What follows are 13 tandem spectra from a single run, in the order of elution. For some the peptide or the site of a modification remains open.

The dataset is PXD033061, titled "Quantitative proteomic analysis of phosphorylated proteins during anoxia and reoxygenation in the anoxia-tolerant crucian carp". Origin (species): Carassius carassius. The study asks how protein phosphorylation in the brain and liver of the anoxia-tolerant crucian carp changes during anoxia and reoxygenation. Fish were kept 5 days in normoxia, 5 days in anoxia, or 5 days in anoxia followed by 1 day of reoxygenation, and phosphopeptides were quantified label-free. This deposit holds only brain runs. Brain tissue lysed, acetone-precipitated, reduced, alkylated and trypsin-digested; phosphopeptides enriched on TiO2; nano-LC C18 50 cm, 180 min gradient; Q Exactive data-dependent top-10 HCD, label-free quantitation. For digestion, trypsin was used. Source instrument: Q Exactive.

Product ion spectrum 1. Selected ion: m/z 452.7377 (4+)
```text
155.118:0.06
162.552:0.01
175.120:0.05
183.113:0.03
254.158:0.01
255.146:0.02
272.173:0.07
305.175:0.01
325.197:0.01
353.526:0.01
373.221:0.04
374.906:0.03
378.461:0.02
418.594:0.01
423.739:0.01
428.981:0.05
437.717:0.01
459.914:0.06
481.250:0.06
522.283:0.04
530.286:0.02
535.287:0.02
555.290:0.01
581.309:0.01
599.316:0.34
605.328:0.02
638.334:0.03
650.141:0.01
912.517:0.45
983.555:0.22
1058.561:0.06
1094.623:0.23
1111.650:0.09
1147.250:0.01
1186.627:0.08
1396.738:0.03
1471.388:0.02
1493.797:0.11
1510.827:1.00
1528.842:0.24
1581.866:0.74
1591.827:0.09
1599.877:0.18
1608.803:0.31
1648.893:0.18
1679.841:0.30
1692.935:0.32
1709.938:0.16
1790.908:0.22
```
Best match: KAPARPPRPGT[Phospho]PETPR (good)
Formula: C75H127N26O24P
Explained intensity: 51%
From protein: WD repeat-containing protein 7 isoform X1 (wdr7, A0A6P6J2X8)
Residues: 905-920
Assignments: y1 (175.120), b2-NH3 (183.113), b5-NH3++ (254.158), y2-NH3 (255.146), y2 (272.173), internal PAR (325.197), y3 (373.221), y5-H2O (581.309), y5 (599.316), b11-H3PO4 (1111.650), y11-H3PO4 (1186.627), y14-H3PO4 (1510.827), y15-H3PO4 (1581.866), y14 (1608.803), y15 (1679.841)

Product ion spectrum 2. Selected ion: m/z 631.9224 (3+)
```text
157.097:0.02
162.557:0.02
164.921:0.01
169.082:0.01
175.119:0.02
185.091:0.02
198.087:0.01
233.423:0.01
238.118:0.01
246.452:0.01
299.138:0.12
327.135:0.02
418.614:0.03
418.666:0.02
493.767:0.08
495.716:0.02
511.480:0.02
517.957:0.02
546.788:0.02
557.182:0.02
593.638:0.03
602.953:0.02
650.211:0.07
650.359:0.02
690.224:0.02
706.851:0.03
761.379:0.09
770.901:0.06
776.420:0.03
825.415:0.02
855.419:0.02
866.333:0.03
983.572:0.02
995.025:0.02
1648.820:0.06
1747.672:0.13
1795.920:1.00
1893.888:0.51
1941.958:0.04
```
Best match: unidentified

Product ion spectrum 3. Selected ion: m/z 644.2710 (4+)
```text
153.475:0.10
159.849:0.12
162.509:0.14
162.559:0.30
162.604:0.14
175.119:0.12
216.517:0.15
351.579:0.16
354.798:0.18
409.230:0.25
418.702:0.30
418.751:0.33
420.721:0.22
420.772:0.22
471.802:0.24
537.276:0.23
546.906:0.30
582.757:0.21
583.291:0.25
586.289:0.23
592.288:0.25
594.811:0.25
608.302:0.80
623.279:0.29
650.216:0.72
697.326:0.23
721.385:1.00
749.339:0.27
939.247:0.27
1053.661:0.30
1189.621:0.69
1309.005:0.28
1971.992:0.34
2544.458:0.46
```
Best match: LQHEDLDES[Phospho]DEDLDEKSSPHR (good)
Formula: C101H157N30O47P
Explained intensity: 13%
Assignments: y1 (175.119), y3 (409.230), y7++ (420.721), y5 (583.291), y10++ (592.288), b5 (623.279)

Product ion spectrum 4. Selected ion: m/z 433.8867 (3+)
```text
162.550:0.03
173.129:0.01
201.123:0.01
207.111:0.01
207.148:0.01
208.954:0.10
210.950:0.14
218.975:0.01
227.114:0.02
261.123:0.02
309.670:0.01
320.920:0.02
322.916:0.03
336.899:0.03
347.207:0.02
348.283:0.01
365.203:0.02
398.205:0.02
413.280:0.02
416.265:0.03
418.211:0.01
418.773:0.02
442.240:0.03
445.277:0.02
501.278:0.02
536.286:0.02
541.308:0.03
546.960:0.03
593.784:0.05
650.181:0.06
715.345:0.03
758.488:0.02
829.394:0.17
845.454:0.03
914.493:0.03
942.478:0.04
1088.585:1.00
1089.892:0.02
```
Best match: NKDIFVQIS[Phospho]R (tentative)
Assignments: b5++ (309.670), y6 (829.394), b7 (845.454), y7 (942.478)

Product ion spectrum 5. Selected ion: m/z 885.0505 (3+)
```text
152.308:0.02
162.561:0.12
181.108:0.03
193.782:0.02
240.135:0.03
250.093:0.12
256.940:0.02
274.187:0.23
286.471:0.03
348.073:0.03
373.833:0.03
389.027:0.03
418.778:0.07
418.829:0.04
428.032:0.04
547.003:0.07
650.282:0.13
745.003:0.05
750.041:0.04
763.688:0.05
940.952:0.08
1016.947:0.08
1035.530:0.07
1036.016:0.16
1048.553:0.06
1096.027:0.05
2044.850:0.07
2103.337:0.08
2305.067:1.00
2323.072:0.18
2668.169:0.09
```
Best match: none found

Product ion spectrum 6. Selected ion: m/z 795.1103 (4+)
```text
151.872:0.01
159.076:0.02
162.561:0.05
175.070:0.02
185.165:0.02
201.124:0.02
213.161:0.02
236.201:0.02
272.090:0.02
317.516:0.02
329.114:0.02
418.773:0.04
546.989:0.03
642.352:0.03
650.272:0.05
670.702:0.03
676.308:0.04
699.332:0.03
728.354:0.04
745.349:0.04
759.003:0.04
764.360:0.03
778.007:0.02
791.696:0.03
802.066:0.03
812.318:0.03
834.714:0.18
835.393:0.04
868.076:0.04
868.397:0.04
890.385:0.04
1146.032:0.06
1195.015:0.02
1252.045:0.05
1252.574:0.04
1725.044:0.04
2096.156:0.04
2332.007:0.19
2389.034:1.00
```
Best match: no reliable match

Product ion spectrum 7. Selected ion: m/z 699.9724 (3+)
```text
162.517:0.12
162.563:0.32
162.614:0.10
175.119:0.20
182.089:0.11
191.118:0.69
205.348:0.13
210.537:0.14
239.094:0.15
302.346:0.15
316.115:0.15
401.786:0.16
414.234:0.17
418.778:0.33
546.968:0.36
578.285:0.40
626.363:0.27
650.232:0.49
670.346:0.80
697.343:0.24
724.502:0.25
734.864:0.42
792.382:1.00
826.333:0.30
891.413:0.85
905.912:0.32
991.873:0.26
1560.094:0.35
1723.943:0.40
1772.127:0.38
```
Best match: unassigned

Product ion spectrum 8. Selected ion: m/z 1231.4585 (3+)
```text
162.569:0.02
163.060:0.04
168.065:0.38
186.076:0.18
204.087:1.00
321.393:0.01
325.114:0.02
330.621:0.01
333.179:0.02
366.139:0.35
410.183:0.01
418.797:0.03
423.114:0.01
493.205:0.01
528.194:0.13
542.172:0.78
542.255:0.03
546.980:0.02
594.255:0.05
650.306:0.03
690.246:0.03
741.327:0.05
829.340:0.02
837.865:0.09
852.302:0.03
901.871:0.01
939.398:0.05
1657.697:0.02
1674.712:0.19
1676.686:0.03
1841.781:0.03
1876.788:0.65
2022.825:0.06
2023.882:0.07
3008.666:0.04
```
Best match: unidentified

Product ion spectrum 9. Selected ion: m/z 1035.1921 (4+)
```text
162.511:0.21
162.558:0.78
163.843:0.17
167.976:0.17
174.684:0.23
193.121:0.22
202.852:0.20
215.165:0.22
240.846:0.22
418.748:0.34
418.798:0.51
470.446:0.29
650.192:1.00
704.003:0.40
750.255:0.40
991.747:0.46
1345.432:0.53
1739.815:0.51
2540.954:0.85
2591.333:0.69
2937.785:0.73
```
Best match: unknown

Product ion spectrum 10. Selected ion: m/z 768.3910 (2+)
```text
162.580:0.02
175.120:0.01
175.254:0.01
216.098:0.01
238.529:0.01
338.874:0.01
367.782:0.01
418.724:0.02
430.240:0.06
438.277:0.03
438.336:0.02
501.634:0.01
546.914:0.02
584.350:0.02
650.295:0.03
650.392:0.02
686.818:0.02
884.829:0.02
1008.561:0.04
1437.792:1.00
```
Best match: no peptide assigned

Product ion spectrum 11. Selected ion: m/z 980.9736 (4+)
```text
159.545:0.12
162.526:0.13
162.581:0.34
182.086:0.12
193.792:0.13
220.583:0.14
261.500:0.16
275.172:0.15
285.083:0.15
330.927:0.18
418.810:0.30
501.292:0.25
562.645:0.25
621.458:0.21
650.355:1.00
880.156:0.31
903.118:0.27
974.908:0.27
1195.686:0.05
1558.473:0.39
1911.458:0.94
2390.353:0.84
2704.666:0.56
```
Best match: no confident match

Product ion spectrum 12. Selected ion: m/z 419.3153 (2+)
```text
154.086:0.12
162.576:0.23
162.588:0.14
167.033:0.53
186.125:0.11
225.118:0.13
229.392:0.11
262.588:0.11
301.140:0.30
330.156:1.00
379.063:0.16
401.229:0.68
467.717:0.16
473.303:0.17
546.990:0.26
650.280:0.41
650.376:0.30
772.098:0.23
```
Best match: unassigned

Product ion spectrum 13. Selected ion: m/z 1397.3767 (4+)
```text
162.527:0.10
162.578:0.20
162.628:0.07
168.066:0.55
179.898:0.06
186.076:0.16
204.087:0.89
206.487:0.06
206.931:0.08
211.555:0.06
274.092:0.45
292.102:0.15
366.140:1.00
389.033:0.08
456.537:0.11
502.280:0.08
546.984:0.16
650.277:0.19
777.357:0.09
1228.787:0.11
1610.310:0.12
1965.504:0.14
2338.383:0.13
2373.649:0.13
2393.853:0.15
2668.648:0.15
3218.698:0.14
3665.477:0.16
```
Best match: unidentified